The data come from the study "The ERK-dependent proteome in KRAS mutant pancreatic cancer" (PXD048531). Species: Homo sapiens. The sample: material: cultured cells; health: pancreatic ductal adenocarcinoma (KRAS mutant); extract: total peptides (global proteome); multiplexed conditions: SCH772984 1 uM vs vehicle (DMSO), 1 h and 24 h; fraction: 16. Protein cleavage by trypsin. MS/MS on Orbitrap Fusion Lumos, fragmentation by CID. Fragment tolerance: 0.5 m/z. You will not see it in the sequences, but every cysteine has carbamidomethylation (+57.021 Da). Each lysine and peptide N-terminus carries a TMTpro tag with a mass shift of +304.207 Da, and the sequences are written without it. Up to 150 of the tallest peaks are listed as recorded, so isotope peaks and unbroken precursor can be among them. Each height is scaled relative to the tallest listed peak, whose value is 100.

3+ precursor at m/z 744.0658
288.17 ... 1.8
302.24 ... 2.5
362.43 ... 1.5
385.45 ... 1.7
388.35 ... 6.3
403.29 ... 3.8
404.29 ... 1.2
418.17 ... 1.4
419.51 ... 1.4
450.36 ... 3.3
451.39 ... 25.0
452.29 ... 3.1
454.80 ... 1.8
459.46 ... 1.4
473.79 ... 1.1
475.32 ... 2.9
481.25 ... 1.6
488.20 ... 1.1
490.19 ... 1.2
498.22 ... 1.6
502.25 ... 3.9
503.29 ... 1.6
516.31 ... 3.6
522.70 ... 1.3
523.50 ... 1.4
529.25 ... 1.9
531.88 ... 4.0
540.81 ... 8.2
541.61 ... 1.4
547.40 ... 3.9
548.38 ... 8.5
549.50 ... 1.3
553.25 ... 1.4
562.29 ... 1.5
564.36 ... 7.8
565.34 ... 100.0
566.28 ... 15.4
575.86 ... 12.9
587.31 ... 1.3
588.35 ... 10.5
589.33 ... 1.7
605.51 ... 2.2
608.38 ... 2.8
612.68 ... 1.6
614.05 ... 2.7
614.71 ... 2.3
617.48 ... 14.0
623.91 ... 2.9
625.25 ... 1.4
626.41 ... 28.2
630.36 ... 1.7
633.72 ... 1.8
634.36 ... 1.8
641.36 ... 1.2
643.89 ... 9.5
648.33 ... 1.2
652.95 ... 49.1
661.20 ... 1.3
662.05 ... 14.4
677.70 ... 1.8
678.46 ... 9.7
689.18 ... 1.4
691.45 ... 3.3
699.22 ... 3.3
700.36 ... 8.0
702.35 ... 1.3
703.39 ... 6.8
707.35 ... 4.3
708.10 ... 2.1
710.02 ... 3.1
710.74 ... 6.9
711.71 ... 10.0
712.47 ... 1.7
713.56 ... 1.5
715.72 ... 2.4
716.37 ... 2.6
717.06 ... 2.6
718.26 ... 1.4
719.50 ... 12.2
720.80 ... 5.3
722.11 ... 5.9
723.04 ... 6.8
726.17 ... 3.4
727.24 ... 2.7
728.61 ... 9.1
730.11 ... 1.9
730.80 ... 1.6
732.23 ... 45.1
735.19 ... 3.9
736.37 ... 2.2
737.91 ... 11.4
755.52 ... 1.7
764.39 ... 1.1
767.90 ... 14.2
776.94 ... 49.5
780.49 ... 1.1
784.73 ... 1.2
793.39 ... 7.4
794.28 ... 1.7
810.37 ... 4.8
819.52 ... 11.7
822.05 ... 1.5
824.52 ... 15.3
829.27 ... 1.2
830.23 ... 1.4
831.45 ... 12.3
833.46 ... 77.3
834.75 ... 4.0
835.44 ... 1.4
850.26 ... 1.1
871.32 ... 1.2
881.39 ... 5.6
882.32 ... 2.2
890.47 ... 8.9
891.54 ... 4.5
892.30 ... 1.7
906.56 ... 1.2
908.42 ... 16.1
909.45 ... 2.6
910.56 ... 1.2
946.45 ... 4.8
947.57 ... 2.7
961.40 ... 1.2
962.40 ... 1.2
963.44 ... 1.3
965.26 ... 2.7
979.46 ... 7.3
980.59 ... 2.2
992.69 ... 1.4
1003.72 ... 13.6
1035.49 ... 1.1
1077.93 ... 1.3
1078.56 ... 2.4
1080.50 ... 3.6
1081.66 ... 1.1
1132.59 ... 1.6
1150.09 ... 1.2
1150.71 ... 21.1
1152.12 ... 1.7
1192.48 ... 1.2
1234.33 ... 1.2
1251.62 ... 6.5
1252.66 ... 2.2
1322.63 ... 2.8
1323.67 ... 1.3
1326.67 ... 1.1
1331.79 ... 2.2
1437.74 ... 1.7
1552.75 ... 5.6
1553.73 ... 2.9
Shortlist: {"GLLDQN(+0.98)GFTADDINK": 0.99}
Mods: deamidation on N6
Formula: C85[13C]14H158N20[15N]4O33
Matched intensity: 66%
Bonds covered: 13 of 14
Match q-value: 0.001
Protein: Heat shock 70 kDa protein 14 (HSPA14, Q0VDF9)
Location: 317-331
Species: Homo sapiens
Residues whose order the peaks leave open: G1-L2
Ions assigned: 565.34 y2+ | 833.46 b13++ | 776.94 b12++ | 652.95 b10-H2O++ | 626.41 b9++ | 451.39 y1+ | 1150.71 b8+ | 908.42 y5+ | 566.28 y2+ isotope | 824.52 b13-H2O++ | 662.05 b10++ | 767.90 b12-H2O++ | 617.48 b9-H2O++ | 1003.72 b7+ | 575.86 b8++ | 831.45 b5+ | 719.50 b11++ | 588.35 b3+ | 678.46 y3+ | 890.47 b14++ or y5-H2O+ | 548.38 y2-NH3+ | 540.81 y7++ | 700.36 y10++ | 793.39 y4+ | 979.46 y6+ | 703.39 b4+ | 1251.62 b9+ | 1552.75 b12+ | 946.45 b6+ | 502.25 b7++ | 547.40 y2-H2O+ | 1080.50 y7+ | 452.29 y1+ isotope | 1553.73 b12+ isotope | 475.32 b2+ | 1322.63 b10+ | 947.57 b6+ isotope | 909.45 y5+ isotope | 980.59 y6+ isotope | 1252.66 b9+ isotope | 589.33 b3+ isotope | 794.28 y4+ isotope | 549.50 y2-NH3+ isotope | 1323.67 b10+ isotope | 1081.66 y7+ isotope